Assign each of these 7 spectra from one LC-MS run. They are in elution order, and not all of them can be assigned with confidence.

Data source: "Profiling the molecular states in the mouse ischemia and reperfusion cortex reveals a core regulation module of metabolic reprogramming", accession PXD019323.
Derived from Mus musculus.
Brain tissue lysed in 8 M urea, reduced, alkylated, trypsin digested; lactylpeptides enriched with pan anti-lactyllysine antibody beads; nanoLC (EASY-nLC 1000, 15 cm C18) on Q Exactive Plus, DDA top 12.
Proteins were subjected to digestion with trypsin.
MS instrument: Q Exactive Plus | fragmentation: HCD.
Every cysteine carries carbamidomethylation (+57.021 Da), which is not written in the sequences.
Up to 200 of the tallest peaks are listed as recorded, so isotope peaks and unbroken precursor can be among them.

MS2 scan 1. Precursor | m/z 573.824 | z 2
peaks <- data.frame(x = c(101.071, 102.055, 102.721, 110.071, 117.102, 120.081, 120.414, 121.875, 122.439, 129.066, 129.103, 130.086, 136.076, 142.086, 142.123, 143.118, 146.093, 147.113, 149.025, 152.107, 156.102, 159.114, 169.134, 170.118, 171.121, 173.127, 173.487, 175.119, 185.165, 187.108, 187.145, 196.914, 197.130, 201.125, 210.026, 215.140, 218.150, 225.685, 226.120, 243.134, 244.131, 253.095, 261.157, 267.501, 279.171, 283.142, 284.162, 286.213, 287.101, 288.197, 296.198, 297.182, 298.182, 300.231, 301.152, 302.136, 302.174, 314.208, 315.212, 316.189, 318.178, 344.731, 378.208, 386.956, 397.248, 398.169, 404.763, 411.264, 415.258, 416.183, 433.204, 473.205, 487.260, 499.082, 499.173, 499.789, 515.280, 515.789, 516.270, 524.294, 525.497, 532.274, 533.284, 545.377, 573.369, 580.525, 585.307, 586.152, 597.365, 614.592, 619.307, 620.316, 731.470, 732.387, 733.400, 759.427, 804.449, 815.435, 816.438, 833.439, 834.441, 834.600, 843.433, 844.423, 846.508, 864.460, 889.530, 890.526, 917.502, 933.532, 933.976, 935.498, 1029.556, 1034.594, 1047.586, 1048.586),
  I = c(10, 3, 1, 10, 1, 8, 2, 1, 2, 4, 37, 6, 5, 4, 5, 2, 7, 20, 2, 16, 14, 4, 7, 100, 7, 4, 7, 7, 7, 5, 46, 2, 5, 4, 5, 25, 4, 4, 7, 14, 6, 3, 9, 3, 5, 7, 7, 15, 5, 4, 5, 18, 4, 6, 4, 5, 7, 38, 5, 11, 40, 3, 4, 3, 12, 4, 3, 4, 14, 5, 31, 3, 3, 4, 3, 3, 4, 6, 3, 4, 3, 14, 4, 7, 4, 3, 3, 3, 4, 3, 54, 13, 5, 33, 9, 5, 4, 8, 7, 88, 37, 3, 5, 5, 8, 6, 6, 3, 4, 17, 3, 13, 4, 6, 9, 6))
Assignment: VK[hydroxyisobutyryl]TISVDGNK
Match probability: 90%
Modifications: hydroxyisobutyrylation on K2
Theoretical neutral mass: 1145.6292 Da
Species: Mus musculus
Precursor neutral mass: 1145.633 Da
Labelled peaks: y1-H2O (129.10); y1-NH3 (130.09); y1 (147.11); internal SV-CO (159.11); internal IS-CO (173.13); internal SV (187.11); internal TI-CO (187.15); internal TI-H2O (197.13); internal IS (201.13); internal TI (215.14); y2-NH3 (244.13); y2 (261.16); internal TIS-H2O (284.16); a2 (286.21); internal DGN (287.10); b2-H2O (296.20); b2-NH3 (297.18); y3-NH3 (301.15); internal SVD (302.14); internal TIS (302.17); b2 (314.21); b2 isotope (315.21); internal K[hydroxyisobutyryl]T (316.19); y3 (318.18); b3-H2O (397.25); b3 (415.26); y4-NH3 (416.18); y4 (433.20); y9-H2O^2 (515.28); y9^2 (524.29); y5 (532.27); b5-H2O (597.37); y6 (619.31); y6 isotope (620.32); y7 (732.39); y8-H2O (815.44); y8-H2O isotope (816.44); y8 (833.44); y8 isotope (834.44); y9-H2O (1029.56)

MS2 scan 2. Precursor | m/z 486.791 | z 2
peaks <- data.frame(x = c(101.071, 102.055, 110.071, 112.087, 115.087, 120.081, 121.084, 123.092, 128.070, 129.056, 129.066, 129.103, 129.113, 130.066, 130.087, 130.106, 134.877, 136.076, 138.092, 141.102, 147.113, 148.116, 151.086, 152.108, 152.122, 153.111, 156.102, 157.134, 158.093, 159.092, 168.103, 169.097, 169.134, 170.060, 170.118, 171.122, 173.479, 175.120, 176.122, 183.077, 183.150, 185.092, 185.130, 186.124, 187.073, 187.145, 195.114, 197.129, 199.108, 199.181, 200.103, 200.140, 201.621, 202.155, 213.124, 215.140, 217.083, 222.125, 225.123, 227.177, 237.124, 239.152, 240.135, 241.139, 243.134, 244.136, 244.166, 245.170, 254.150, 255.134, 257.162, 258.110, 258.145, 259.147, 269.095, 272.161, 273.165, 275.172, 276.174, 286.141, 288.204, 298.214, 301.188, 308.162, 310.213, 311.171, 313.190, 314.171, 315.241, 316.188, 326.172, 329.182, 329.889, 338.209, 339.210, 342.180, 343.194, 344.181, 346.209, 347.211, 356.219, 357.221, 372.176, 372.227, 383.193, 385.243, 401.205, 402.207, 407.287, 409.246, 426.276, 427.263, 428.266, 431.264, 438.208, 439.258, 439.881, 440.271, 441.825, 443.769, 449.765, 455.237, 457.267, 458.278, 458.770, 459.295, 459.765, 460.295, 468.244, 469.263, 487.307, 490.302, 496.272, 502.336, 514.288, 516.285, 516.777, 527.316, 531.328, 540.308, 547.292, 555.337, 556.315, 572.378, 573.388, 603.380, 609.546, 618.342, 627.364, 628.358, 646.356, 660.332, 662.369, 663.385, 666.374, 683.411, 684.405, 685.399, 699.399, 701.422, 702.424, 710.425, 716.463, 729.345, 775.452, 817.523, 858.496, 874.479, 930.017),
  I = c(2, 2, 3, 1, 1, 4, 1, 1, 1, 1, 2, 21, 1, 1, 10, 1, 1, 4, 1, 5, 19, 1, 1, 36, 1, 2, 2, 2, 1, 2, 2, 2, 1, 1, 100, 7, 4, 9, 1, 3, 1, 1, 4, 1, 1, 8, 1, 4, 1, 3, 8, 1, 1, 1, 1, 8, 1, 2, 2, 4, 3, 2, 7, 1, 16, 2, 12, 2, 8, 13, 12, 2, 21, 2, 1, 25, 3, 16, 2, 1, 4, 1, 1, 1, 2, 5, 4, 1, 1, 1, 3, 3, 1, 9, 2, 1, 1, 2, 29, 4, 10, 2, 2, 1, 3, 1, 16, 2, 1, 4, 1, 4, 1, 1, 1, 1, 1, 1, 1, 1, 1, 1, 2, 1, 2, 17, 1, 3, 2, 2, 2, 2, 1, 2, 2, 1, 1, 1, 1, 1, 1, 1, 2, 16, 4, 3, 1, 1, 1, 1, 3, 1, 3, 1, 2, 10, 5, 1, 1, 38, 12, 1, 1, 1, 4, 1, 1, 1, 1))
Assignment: GK[hydroxyisobutyryl]ELLAQK
Match probability: 90%
Modifications: hydroxyisobutyrylation on K2
Theoretical neutral mass: 971.5651 Da
Species: Mus musculus
Precursor neutral mass: 971.567 Da
Labelled peaks: imm. Q (101.07); imm. E (102.06); y1-H2O (129.10); y1-NH3 (130.09); y1 (147.11); y1 isotope (148.12); internal LA-CO (157.13); internal LA (185.13); internal LL-CO (199.18); internal AQ (200.10); internal EL-CO (215.14); internal EL-H2O (225.12); internal LL (227.18); internal EL (243.13); internal EL isotope (244.14); a2 (244.17); a2 isotope (245.17); b2-H2O (254.15); b2-NH3 (255.13); y2-H2O (257.16); y2-NH3 (258.15); y2-NH3 isotope (259.15); b2 (272.16); b2 isotope (273.17); y2 (275.17); y2 isotope (276.17); internal LLA (298.21); internal LAQ (313.19); internal K[hydroxyisobutyryl]E-CO (316.19); internal K[hydroxyisobutyryl]E-H2O (326.17); y3-NH3 (329.18); internal ELL-H2O (338.21); internal ELL-H2O isotope (339.21); internal K[hydroxyisobutyryl]E (344.18); y3 (346.21); y3 isotope (347.21); internal ELL (356.22); internal ELL isotope (357.22); b3-H2O (383.19); b3 (401.21); b3 isotope (402.21); internal LLAQ (426.28); internal K[hydroxyisobutyryl]EL-H2O (439.26); y7-NH3^2 (449.77); internal K[hydroxyisobutyryl]EL (457.27); y7^2 (458.28); y4 (459.30); y4 isotope (460.30); b4 (514.29); y5 (572.38); y6-H2O (683.41); y6 (701.42); y6 isotope (702.42)

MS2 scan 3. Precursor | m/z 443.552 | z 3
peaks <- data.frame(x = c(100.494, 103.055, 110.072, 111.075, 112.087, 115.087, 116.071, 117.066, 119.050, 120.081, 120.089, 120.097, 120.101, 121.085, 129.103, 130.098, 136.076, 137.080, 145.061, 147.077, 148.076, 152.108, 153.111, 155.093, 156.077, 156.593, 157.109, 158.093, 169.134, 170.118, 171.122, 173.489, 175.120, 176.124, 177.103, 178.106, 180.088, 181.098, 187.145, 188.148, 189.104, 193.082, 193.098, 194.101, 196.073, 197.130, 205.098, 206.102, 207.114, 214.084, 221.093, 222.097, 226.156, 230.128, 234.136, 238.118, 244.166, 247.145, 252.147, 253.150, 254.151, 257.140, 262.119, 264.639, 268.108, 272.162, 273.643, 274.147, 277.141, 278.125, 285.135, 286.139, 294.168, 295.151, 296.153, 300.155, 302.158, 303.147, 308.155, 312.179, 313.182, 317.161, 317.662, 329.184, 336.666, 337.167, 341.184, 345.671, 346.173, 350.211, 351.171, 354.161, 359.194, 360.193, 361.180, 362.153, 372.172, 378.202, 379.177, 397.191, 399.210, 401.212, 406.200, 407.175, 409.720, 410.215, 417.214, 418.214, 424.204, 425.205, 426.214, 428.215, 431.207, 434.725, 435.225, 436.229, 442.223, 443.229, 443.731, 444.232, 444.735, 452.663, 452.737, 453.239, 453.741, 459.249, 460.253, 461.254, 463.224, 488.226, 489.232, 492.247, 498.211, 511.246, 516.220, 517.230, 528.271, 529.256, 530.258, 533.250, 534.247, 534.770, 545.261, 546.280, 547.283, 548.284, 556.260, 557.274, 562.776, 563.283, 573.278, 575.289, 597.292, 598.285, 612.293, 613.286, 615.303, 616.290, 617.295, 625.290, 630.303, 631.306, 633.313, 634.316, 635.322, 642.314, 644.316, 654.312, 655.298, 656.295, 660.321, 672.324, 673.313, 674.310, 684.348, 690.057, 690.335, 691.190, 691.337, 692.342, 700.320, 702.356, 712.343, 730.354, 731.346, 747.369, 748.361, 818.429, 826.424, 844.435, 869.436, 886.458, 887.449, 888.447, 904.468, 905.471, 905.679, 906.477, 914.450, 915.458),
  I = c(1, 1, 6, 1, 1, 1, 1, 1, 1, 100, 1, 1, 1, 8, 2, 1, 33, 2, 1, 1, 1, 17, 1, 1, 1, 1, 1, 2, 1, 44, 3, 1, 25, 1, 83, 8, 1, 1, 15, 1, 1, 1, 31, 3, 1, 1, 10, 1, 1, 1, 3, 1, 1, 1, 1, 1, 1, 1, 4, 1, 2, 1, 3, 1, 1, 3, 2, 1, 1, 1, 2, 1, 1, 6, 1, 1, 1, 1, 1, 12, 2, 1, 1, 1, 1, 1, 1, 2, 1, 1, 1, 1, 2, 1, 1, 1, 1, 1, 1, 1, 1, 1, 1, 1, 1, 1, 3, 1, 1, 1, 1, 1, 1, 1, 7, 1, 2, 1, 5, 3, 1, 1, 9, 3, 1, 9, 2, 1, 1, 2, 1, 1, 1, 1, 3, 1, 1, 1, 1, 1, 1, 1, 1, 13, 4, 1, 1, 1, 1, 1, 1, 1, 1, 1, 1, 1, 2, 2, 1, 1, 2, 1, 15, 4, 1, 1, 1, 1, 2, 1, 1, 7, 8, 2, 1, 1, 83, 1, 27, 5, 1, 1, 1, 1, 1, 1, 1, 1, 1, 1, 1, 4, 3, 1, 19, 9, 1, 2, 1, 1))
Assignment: GFGYK[Lactyl]GSTFHR
Match probability: 60%
Could also be: GFGYK[Lactyl]GTSFHR (25%)
Precursor neutral mass: 1327.634 Da
Labelled peaks, taking the likeliest candidate: imm. H (110.07); imm. H isotope (111.08); imm. R-NH3 (112.09); internal GS-CO (117.07); imm. F (120.08); imm. Y (136.08); imm. Y isotope (137.08); internal GS (145.06); y2^2 (156.59); y1-H2O (157.11); y1-NH3 (158.09); y1 (175.12); y1 isotope (176.12); a2 (177.10); a2 isotope (178.11); internal GY-CO (193.10); internal GY-CO isotope (194.10); b2 (205.10); b2 isotope (206.10); internal GY (221.09); internal GY isotope (222.10); y3^2 (230.13); internal FH-CO (257.14); b3 (262.12); internal FH (285.14); internal FH isotope (286.14); y2-H2O (294.17); y2-NH3 (295.15); y2-NH3 isotope (296.15); y2 (312.18); y2 isotope (313.18); b4-H2O (407.18); y7^2 (452.74); y7^2 isotope (453.24); y7^2 2nd isotope (453.74); y3 (459.25); y3 isotope (460.25); y3 2nd isotope (461.25); y9^2 (562.78); y5-NH3 (630.30); y5-NH3 isotope (631.31); y7-H2O (886.46); y7 (904.47); y7 isotope (905.47); y7 2nd isotope (906.48)

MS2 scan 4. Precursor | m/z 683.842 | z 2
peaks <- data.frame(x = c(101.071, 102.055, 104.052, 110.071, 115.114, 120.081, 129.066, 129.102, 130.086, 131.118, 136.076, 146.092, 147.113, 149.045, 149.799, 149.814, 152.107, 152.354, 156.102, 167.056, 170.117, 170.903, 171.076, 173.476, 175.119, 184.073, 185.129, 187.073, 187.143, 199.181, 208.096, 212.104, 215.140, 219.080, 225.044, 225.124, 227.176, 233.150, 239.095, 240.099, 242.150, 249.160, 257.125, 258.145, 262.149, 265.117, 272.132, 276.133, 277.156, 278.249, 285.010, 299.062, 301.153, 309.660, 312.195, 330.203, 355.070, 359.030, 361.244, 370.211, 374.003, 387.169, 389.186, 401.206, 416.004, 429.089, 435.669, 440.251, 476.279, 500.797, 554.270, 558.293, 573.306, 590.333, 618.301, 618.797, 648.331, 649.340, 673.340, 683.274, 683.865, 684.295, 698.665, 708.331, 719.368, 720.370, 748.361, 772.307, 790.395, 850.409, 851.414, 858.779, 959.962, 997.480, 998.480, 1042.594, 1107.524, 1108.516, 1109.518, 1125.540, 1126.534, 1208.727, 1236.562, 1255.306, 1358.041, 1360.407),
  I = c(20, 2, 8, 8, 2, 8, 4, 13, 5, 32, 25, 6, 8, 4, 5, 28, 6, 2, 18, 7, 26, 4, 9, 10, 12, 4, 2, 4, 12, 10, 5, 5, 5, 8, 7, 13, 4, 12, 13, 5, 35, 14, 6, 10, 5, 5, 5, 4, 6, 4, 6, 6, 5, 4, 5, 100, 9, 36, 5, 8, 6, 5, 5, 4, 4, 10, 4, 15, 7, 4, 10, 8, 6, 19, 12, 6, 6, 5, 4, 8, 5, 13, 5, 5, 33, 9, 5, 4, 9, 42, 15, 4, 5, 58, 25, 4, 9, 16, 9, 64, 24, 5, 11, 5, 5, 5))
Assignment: LQQFMENK[hydroxyisobutyryl]SR
Match probability: 90%
Modifications: hydroxyisobutyrylation on K8
Theoretical neutral mass: 1365.6711 Da
Species: Mus musculus
Precursor neutral mass: 1365.669 Da
Labelled peaks: imm. Q (101.07); imm. E (102.06); imm. M (104.05); imm. F (120.08); y1 (175.12); b2-NH3 (225.12); b2 (242.15); y2 (262.15); b3 (370.21); y3 (476.28); y8-H2O^2 (554.27); y4-NH3 (573.31); y4 (590.33); y9-H2O^2 (618.30); y5 (719.37); y5 isotope (720.37); y6 (850.41); y6 isotope (851.41); y7 (997.48); y7 isotope (998.48); y8-H2O (1107.52); y8-NH3 (1108.52); y8-NH3 isotope (1109.52); y8 (1125.54); y8 isotope (1126.53); y9-NH3 (1236.56)

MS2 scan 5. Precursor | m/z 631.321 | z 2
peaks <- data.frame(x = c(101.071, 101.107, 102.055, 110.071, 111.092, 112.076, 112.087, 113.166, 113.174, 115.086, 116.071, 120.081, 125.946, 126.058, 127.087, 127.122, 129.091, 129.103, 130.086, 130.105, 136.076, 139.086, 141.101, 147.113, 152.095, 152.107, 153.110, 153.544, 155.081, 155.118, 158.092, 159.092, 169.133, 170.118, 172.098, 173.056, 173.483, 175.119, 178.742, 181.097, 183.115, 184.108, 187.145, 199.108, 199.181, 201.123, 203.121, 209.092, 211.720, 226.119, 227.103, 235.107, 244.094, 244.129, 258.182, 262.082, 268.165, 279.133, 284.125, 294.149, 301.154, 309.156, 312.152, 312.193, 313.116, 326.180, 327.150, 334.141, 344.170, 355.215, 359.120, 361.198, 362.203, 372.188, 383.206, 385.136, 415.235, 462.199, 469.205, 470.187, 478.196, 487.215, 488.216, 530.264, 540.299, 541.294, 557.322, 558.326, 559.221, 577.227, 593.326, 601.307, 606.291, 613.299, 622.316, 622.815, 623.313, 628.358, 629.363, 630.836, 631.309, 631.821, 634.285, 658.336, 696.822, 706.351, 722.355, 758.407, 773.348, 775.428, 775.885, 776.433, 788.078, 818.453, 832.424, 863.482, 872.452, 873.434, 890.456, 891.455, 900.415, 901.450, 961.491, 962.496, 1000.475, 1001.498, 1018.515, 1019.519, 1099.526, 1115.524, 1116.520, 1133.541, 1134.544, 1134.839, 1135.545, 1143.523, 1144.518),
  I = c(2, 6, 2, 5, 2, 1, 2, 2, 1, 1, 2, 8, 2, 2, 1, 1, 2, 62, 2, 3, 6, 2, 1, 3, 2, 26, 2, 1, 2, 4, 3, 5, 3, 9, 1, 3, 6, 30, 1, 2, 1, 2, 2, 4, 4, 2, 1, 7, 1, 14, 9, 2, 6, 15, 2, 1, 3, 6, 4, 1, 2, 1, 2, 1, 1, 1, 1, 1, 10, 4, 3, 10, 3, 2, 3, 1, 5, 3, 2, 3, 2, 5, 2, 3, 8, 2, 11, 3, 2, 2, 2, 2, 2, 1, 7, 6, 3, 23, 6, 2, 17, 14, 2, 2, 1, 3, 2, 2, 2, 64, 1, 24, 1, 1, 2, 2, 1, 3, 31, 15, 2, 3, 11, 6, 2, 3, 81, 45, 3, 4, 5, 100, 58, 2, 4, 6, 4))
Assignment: KDQGK[hydroxyisobutyryl]DSELR
Match probability: 30%
Could also be: other (70%)
Precursor neutral mass: 1260.627 Da
Labelled peaks: imm. Q (101.07); a1 (101.11); imm. E (102.06); imm. R-NH3 (112.09); y1-NH3 (158.09); y1 (175.12); b2-H2O (226.12); b2-NH3 (227.10); internal DQ (244.09); b2 (244.13); y5-H2O^2 (301.15); b3 (372.19); p-H2O^2 (622.32); p-H2O^2 isotope (622.82); p-H2O^2 2nd isotope (623.31); y7-H2O (872.45); y7-NH3 (873.43); y7 (890.46); y7 isotope (891.46); y8-NH3 (1001.50); y8 (1018.52); y8 isotope (1019.52); y9-H2O (1115.52); y9-NH3 (1116.52); y9 (1133.54); y9 isotope (1134.54); y9 2nd isotope (1135.55)

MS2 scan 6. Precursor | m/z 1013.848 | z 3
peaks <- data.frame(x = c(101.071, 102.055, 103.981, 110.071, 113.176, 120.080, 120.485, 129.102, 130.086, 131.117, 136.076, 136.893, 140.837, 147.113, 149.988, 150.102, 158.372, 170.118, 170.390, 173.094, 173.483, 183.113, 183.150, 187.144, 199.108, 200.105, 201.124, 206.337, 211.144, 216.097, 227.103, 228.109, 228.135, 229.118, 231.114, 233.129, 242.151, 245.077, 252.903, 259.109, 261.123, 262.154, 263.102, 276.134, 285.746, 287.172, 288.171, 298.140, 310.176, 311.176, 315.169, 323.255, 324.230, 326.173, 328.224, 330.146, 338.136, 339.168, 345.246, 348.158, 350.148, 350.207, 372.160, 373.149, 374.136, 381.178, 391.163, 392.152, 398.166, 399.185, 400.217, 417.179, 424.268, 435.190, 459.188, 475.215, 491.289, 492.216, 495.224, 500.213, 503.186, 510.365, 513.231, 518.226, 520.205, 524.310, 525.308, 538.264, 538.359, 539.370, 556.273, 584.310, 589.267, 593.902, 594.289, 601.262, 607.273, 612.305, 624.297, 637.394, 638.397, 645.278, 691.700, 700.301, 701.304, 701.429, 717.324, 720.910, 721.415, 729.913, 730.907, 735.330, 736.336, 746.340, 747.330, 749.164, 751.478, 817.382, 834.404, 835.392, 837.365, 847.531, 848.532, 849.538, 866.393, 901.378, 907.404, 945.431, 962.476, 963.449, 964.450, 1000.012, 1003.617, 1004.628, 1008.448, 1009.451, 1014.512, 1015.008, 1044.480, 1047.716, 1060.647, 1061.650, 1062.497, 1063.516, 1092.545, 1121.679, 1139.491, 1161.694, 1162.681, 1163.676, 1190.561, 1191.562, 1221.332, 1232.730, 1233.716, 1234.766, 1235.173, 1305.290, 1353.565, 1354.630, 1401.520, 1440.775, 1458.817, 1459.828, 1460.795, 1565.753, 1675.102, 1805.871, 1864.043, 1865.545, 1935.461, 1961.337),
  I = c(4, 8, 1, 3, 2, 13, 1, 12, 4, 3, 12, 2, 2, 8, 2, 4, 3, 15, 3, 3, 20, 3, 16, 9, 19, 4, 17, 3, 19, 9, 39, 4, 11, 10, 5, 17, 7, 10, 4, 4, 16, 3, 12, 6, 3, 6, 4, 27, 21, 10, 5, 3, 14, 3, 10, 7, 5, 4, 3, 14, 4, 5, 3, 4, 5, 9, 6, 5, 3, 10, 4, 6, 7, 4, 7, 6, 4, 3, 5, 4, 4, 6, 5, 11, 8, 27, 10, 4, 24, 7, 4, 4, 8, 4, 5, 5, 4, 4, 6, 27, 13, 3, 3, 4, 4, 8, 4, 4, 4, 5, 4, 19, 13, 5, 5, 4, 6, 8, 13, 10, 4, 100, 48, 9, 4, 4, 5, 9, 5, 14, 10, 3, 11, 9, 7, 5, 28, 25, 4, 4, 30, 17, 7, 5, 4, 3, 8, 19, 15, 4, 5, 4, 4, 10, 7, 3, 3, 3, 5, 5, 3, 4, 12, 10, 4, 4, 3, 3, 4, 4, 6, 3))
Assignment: VEPYSSTAQVQFDEPEATGGVPILK[hydroxyisobutyryl]YK
Match probability: 90%
Modifications: hydroxyisobutyrylation on K25
Theoretical neutral mass: 3038.5124 Da
Species: Mus musculus
Precursor neutral mass: 3038.522 Da
Labelled peaks: imm. Q (101.07); imm. E (102.06); imm. F (120.08); y1-H2O (129.10); y1-NH3 (130.09); imm. Y (136.08); y1 (147.11); a2 (201.12); internal TGG (216.10); b2 (229.12); internal PEA (298.14); y2 (310.18); y2 isotope (311.18); internal TGGV (315.17); internal PIL (324.23); b3 (326.17); internal PYS-H2O (330.15); internal YSS (338.14); internal PYS (348.16); internal QFD (391.16); internal PEAT (399.19); internal TAQV (400.22); y6^2 (424.27); internal PYSS (435.19); internal LK[hydroxyisobutyryl]Y (491.29); internal PEATGG (513.23); internal QFDE (520.21); y3 (524.31); internal PILK[hydroxyisobutyryl] (538.36); internal PYSSTA (607.27); y4 (637.39); y4 isotope (638.40); b6-H2O (645.28); y13-H2O^2 (720.91); y13-H2O^2 isotope (721.42); y13^2 (729.91); b7-H2O (746.34); b8-H2O (817.38); b8 (835.39); y6 (847.53); y6 isotope (848.53); y6 2nd isotope (849.54); b9-H2O (945.43); b9 (963.45); b9 isotope (964.45); y8 (1003.62); y8 isotope (1004.63); b10-H2O (1044.48); y9 (1060.65); y9 isotope (1061.65); b10 (1062.50); y10 (1161.69); b11 (1190.56); b11 isotope (1191.56); y11 (1232.73); y13 (1458.82); y13 isotope (1459.83)

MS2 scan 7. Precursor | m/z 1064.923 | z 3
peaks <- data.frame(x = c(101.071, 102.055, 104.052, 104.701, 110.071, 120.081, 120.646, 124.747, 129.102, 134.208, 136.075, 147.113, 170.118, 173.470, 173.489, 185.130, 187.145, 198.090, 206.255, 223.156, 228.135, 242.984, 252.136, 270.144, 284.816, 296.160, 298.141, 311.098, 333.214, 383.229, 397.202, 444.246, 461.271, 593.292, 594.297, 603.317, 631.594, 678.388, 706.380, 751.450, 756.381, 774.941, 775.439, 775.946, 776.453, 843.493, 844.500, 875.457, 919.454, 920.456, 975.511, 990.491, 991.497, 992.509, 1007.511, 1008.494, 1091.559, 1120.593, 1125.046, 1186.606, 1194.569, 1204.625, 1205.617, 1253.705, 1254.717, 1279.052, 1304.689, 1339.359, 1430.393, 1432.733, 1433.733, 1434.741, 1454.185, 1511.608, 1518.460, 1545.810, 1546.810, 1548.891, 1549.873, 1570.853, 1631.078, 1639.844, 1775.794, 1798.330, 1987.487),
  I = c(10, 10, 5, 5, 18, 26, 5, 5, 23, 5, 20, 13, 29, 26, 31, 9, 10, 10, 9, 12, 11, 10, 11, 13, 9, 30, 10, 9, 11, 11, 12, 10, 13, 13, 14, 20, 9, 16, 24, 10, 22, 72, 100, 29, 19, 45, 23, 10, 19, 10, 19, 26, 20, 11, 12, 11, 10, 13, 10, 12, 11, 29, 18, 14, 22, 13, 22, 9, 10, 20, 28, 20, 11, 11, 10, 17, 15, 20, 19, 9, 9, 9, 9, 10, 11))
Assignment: LATFWHYAK[hydroxyisobutyryl]VELVPPTPAEIPTAIQSVK
Match probability: 40%
Could also be: other (60%)
Precursor neutral mass: 3191.747 Da
Labelled peaks: imm. Q (101.07); imm. E (102.06); imm. H (110.07); imm. F (120.08); y1-H2O (129.10); imm. Y (136.08); y1 (147.11); b2 (185.13); internal TPA-H2O (252.14); internal TPA (270.14); internal PPT (296.16); internal PAE (298.14); y3 (333.21); internal IPTA (383.23); y4-NH3 (444.25); y4 (461.27); internal PPTPAE (593.29); b9-NH3^2 (594.30); b6 (756.38); y15^2 (774.94); y15^2 isotope (775.44); y15^2 2nd isotope (775.95); y15^2 3rd isotope (776.45); y8 (843.49); y8 isotope (844.50); b7 (919.45); b7 isotope (920.46); b8 (990.49); b8 isotope (991.50); b8 2nd isotope (992.51); b9-H2O (1186.61); b9 (1204.63); y12 (1253.71); b11 (1432.73); b11 isotope (1433.73); b11 2nd isotope (1434.74); b12 (1545.81); b12 isotope (1546.81); y15 (1548.89)